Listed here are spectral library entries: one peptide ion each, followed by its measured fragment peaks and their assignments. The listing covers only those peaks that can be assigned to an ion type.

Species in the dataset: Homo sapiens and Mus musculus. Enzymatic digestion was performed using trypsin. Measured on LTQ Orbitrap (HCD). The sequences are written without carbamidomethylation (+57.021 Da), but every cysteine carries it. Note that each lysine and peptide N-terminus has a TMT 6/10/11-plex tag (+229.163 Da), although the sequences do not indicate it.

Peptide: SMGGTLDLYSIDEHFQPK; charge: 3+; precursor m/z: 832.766
-----
{110.0710, 319} immonium H
{120.0805, 60} immonium F
{136.0754, 234} immonium Y
{201.1228, 56} int SI
{229.1178, 63} int LD
{230.1697, 548} whole tag
{249.0977, 69} int EH-H2O
{257.1390, 54} int HF-CO
{267.1082, 100} int EH
{285.1340, 80} int HF
{317.2019, 116} b1+
{376.2754, 304} y1+
{382.1351, 52} int DEH
{448.2424, 66} b2+
{473.3282, 927} y2+
{505.2634, 51} b3+
{562.2851, 79} b4+
{583.3759, 97} y3-H2O+
{584.3602, 164} y3-NH3+
{601.3865, 84} y3+
{635.3379, 64} a5+
{645.3226, 46} b5-H2O+
{663.3322, 242} b5+
{748.4543, 130} y4+
{776.4153, 93} b6+
{885.5127, 42} y5+
{891.4429, 999} b7+
{1004.5270, 312} b8+
{1139.5924, 41} a9+
{1167.5896, 116} b9+
{1236.6095, 106} b10-H2O+
{1254.6191, 65} b10+
{1482.7324, 97} b12+
{1611.7701, 53} b13+
-----
Match confidence: almost certain

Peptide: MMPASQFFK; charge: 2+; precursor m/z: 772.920
-----
{120.0803, 84} immonium F
{169.0964, 54} int PA
{230.1694, 999} whole tag
{333.2150, 273} a1+
{361.2100, 629} b1+
{376.2751, 369} y1+
{384.1869, 44} int PASQ
{464.2553, 153} a2+
{492.2502, 429} b2+
{523.3433, 210} y2+
{660.3400, 73} b4+
{670.4113, 202} y3+
{747.3717, 85} b5+
{781.4436, 47} y4-NH3+
{798.4702, 69} y4+
{875.4291, 120} b6+
{885.5009, 123} y5+
{956.5393, 63} y6+
{1022.4985, 77} b7+
{1053.5907, 383} y7+
{1184.6302, 82} y8+
-----
Match confidence: almost certain

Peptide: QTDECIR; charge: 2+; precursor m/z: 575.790
-----
{112.0867, 96} immonium R-NH3
{133.0428, 273} immonium C(cam)
{158.0920, 230} y1-NH3+
{175.1185, 999} y1+
{230.1697, 709} whole tag
{271.1758, 158} y2-NH3+
{288.2024, 118} y2+
{330.2333, 212} a1+
{346.1239, 85} int TDE
{358.2282, 332} b1+
{431.2063, 147} y3-NH3+
{448.2327, 306} y3+
{459.2757, 198} b2+
{559.2644, 91} y4-H2O+
{675.3505, 147} a4+
{692.3017, 109} y5+
{703.3444, 765} b4+
{793.3491, 284} y6+
{835.3799, 420} a5+
{863.3745, 451} b5+
-----
Match confidence: almost certain

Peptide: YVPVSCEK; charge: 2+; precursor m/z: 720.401
-----
{136.0755, 26} immonium Y
{169.1331, 65} int VP-CO
{197.1280, 51} int VP
{230.1698, 999} whole tag
{284.1598, 29} int PVS
{365.2382, 391} a1+
{376.2753, 190} y1+
{393.2331, 952} b1+
{464.3063, 192} a2+
{492.3012, 384} b2+
{505.3177, 80} y2+
{573.2326, 22} int PVSCE
{589.3541, 23} b3+
{660.4274, 30} a4+
{665.3477, 117} y3+
{688.4214, 43} b4+
{734.3693, 21} y4-H2O+
{752.3792, 292} y4+
{775.4531, 23} b5+
{851.4469, 70} y5+
{930.4893, 44} y6-H2O+
{948.4996, 567} y6+
{1047.5686, 86} y7+
-----
Match confidence: almost certain

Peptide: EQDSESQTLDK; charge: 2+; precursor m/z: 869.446
-----
{230.1695, 999} whole tag
{331.2172, 196} a1+
{359.2122, 277} b1+
{376.2752, 571} y1+
{459.2756, 63} a2+
{487.2705, 128} b2+
{491.3020, 131} y2+
{602.2973, 549} b3+
{604.3853, 92} y3+
{661.3346, 34} a4+
{689.3284, 123} b4+
{705.4332, 97} y4+
{790.3760, 142} a5+
{818.3704, 211} b5+
{877.4080, 53} a6+
{887.3927, 40} b6-H2O+
{905.4023, 125} b6+
{920.5222, 76} y6+
{1005.4661, 90} a7+
{1015.4507, 47} b7-H2O+
{1033.4620, 151} b7+
{1116.4976, 54} b8-H2O+
{1134.5076, 78} b8+
{1136.5958, 58} y8+
{1362.6195, 88} b10+
-----
Match confidence: almost certain

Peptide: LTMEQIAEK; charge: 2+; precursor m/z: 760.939
-----
{230.1695, 999} whole tag
{315.2586, 204} a1+
{343.2535, 288} b1+
{376.2749, 272} y1+
{389.1479, 41} int MEQ
{444.3009, 237} b2+
{505.3170, 148} y2+
{547.3461, 60} a3+
{575.3412, 113} b3+
{576.3536, 281} y3+
{676.3872, 110} a4+
{689.4372, 141} y4+
{704.3824, 312} b4+
{804.4449, 130} a5+
{817.4952, 96} y5+
{832.4404, 484} b5+
{917.5294, 48} a6+
{945.5249, 167} b6+
{1016.5611, 113} b7+
{1077.5781, 69} y7+
{1145.6027, 72} b8+
{1178.6246, 118} y8+
-----
Match confidence: almost certain